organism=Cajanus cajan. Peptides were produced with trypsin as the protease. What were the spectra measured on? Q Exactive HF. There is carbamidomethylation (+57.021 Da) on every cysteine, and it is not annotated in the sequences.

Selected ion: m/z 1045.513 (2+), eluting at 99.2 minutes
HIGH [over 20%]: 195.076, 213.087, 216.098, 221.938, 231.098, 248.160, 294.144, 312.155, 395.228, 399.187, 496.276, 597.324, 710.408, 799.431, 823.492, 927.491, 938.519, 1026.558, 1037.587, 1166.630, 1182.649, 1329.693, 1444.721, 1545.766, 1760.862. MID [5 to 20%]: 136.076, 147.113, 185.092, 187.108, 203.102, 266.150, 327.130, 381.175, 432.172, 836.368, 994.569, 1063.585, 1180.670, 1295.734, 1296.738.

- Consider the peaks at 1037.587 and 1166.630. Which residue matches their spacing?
  The gap is 129.043, which matches glutamate (E), residue mass 129.043.

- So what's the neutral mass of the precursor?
  The calculation (m/z − 1.00728) × 2 returns 2089.011 Da.

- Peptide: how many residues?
  It has 18 residues.

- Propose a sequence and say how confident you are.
  * ETVSQTDYEVDLITTFTK (confidence 0.99)

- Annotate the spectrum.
  - y5, 597.324
- b2-H2O, 213.087
- b3-H2O, 312.155
- y8, 938.519
- y9, 1037.587
- y13, 1545.766
- y10, 1166.630
- y6, 710.408
- y4, 496.276
- internal SQ, 216.098
- y3, 395.228
- y11, 1329.693
- y7, 823.492
- b2, 231.098
- y12, 1444.721
- y2, 248.160
- b4-H2O, 399.187
- y15, 1760.862
- Y immonium, 136.076
- internal VS, 187.108
- a2, 203.102
- y1, 147.113
- internal SQTD, 432.172

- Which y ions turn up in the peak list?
  y1, y2, y3, y4, y5, y6, y7, y8, y9, y10, y11, y12, y13 and y15.

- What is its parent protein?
  Thylakoid lumenal 29 kDa protein, chloroplastic (KK1_005204, A0A151U028), residues 303 to 320.